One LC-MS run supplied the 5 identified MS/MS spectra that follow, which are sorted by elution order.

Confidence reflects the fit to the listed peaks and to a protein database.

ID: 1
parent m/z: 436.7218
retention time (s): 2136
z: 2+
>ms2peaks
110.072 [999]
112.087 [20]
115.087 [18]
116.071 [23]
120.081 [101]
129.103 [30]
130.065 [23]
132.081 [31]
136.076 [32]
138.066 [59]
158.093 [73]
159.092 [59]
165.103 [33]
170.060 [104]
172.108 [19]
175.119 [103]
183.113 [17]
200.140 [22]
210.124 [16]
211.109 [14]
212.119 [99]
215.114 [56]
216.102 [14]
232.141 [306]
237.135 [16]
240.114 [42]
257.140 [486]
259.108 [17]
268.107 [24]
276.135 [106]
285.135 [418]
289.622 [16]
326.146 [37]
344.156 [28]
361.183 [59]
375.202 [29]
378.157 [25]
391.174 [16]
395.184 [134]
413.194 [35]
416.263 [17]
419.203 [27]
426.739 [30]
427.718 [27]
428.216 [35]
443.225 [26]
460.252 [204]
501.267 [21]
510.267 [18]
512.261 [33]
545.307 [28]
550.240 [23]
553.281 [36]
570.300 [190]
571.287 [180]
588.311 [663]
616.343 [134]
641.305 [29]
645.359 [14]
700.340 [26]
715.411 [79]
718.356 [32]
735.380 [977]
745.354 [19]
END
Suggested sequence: HFQVEGR (prob. 0.99)
Labelled peaks:
  110.072 immonium H
  112.087 immonium R-NH3
  120.081 immonium F
  158.093 y1-NH3
  175.119 y1
  215.114 y2-NH3
  232.141 y2
  257.140 a2
  276.135 FQ internal
  285.135 b2
  344.156 y3-NH3
  361.183 y3
  375.202 FQV internal
  395.184 b3-H2O
  413.194 b3
  427.718 precursor-H2O^2
  443.225 y4-NH3
  460.252 y4
  512.261 b4
  570.300 y5-H2O
  571.287 y5-NH3
  588.311 y5
  641.305 b5
  718.356 y6-NH3
  735.380 y6

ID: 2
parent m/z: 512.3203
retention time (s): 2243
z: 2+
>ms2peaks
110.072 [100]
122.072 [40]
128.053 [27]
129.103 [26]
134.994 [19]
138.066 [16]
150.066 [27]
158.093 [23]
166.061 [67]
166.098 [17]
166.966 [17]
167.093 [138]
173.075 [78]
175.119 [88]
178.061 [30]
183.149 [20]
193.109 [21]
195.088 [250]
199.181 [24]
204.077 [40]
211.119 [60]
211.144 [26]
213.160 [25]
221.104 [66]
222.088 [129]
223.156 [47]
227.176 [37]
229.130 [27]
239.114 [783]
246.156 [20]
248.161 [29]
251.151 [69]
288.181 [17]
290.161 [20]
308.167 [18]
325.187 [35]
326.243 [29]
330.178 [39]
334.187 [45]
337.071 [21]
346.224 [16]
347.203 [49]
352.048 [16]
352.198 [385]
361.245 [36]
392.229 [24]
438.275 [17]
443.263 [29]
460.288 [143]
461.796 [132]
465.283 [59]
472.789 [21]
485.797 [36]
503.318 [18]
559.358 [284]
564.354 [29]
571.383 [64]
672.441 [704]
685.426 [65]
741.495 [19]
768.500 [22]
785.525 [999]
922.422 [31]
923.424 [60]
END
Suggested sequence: THLLVLTAR (prob. 0.99)
Labelled peaks:
  110.072 immonium H
  158.093 y1-NH3
  175.119 y1
  199.181 LL-CO internal
  211.119 a2
  213.160 LV internal
  221.104 b2-H2O
  223.156 HL-CO internal
  227.176 LL internal
  229.130 y2-NH3
  239.114 b2
  246.156 y2
  251.151 HL internal
  326.243 LLV internal
  330.178 y3-NH3
  334.187 b3-H2O
  347.203 y3
  352.198 b3
  443.263 y4-NH3
  460.288 y4
  461.796 y8^2
  465.283 b4
  503.318 precursor-H2O^2
  559.358 y5
  564.354 b5
  672.441 y6
  768.500 y7-NH3
  785.525 y7

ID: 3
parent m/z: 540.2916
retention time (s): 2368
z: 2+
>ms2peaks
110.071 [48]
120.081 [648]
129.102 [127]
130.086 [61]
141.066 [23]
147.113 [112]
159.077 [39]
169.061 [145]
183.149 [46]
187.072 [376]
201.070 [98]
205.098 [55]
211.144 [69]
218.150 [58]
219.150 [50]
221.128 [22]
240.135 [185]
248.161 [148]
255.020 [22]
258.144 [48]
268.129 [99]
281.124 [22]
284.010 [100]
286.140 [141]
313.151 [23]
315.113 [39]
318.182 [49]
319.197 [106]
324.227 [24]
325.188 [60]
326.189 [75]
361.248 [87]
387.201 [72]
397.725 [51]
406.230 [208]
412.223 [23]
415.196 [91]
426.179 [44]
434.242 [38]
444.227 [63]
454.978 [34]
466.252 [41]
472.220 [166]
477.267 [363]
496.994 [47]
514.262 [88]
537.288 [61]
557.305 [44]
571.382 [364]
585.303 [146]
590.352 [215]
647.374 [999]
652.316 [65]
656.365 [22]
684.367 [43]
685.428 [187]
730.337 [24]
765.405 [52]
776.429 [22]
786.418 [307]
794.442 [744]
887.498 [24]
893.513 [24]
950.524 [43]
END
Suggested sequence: EGVFGLASTAK (prob. 0.99)
Labelled peaks:
  120.081 immonium F
  129.102 y1-H2O
  130.086 y1-NH3
  147.113 y1
  159.077 a2
  169.061 b2-H2O
  187.072 b2
  205.098 FG internal
  218.150 y2
  258.144 a3
  268.129 b3-H2O
  286.140 b3
  318.182 FGL internal
  319.197 y3
  397.725 y8^2
  406.230 y4
  415.196 b4-H2O
  472.220 b5-H2O
  477.267 y5
  585.303 b6-H2O
  590.352 y6
  647.374 y7
  776.429 y8-H2O
  794.442 y8
  893.513 y9
  950.524 y10

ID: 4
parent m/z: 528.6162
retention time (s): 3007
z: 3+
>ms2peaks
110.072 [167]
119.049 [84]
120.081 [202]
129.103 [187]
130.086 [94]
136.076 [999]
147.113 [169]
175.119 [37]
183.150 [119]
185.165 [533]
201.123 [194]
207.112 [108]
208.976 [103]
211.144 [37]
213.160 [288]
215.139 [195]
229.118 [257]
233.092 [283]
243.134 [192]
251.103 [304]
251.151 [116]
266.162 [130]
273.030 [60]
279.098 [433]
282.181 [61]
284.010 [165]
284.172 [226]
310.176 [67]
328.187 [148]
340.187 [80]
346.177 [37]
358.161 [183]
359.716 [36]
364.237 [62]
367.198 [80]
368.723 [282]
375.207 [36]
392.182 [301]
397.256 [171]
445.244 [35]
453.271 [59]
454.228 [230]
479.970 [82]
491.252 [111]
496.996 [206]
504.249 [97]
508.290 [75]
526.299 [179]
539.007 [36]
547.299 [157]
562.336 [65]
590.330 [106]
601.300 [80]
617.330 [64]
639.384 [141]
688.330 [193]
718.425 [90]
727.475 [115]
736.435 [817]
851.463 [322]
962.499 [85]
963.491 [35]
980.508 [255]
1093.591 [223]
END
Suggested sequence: YDLVLEDPLELHK (prob. 0.99)
Labelled peaks:
  110.072 immonium H
  129.103 y1-H2O
  130.086 y1-NH3
  136.076 immonium Y
  147.113 y1
  183.150 PL-CO internal
  185.165 LV-CO internal
  201.123 DL-CO internal
  211.144 PL internal
  213.160 LV internal
  215.139 LE-CO internal
  229.118 DL internal
  243.134 LE internal
  251.103 a2
  251.151 LH internal
  266.162 y2-H2O
  279.098 b2
  284.172 y2
  328.187 DLV internal
  340.187 PLE internal
  358.161 LED internal
  359.716 y6-H2O^2
  368.723 y6^2
  392.182 b3
  397.256 y3
  453.271 PLEL internal
  491.252 b4
  508.290 y4-H2O
  526.299 y4
  547.299 y9^2
  590.330 PLELH internal
  639.384 y5
  718.425 y6-H2O
  736.435 y6
  851.463 y7
  962.499 y8-H2O
  980.508 y8
  1093.591 y9

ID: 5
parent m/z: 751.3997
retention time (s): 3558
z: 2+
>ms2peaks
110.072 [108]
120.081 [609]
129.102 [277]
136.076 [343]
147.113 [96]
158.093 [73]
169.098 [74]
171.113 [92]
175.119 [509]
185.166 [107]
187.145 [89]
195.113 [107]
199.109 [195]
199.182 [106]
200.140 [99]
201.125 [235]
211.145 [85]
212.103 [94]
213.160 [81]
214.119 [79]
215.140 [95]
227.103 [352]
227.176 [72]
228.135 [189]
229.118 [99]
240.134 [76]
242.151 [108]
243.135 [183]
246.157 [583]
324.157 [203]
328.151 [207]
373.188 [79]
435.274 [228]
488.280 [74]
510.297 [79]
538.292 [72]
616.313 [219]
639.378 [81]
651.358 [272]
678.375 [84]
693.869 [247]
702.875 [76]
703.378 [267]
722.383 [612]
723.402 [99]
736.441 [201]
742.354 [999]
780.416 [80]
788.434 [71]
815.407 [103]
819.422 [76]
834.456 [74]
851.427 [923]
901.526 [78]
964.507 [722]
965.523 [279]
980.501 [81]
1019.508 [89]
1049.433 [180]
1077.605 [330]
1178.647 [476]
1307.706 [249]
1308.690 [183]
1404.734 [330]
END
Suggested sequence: PPETLLEAYIEAR (prob. 0.99)
Labelled peaks:
  136.076 immonium Y
  158.093 y1-NH3
  175.119 y1
  187.145 TL-CO internal
  195.113 b2
  199.109 PE-CO internal
  199.182 LL-CO internal
  215.140 TL internal
  227.103 PE internal
  227.176 LL internal
  243.135 LE internal
  246.157 y2
  324.157 b3
  328.151 PET internal
  488.280 y4
  510.297 a5
  538.292 b5
  651.358 y5
  693.869 y12-H2O^2
  702.875 y12^2
  722.383 y6
  780.416 b7
  851.427 y7
  964.507 y8
  1077.605 y9
  1178.647 y10
  1307.706 y11
  1404.734 y12

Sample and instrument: Origin (species): Homo sapiens. Ion dissociation was performed by HCD.